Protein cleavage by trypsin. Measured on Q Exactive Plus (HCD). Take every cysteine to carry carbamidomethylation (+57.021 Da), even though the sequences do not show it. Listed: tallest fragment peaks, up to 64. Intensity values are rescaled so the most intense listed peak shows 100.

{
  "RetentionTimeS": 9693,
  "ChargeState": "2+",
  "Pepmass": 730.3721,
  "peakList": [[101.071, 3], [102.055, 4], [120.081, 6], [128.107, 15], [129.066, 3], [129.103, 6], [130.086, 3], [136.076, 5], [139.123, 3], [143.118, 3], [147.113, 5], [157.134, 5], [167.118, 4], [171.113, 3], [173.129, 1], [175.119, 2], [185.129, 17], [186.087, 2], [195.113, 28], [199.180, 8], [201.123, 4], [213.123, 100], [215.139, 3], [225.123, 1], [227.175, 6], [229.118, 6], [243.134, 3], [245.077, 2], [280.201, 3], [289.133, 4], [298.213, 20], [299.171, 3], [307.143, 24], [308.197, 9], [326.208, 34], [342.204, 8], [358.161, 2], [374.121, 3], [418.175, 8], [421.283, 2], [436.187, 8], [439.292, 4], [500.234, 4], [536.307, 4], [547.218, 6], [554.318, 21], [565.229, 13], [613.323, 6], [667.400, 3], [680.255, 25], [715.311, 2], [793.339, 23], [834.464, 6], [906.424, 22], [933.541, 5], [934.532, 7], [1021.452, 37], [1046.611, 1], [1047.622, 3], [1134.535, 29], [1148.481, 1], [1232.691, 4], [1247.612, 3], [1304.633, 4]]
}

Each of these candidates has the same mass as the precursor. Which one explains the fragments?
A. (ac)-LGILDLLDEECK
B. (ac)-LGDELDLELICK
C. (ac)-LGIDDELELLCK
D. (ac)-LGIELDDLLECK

Candidate A.

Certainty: 0.85
Peak annotations: {"102.06": "immonium E", "128.11": "a1", "129.10": "y1-H2O", "130.09": "y1-NH3", "143.12": "int GI-CO", "147.11": "y1", "171.11": "int GI", "185.13": "a2", "195.11": "b2-H2O", "199.18": "int IL-CO", "201.12": "int LD-CO", "213.12": "b2", "227.18": "int IL", "229.12": "int LD", "245.08": "int DE", "289.13": "y2-H2O", "298.21": "a3", "307.14": "y2", "308.20": "b3-H2O", "326.21": "b3", "342.20": "int ILD", "358.16": "int LDE", "374.12": "int DEE", "418.18": "y3-H2O", "421.28": "b4-H2O", "436.19": "y3", "439.29": "b4", "536.31": "b5-H2O", "547.22": "y4-H2O", "554.32": "b5", "565.23": "y4", "667.40": "b6", "680.26": "y5", "793.34": "y6", "906.42": "y7", "1021.45": "y8", "1134.54": "y9", "1247.61": "y10", "1304.63": "y11"}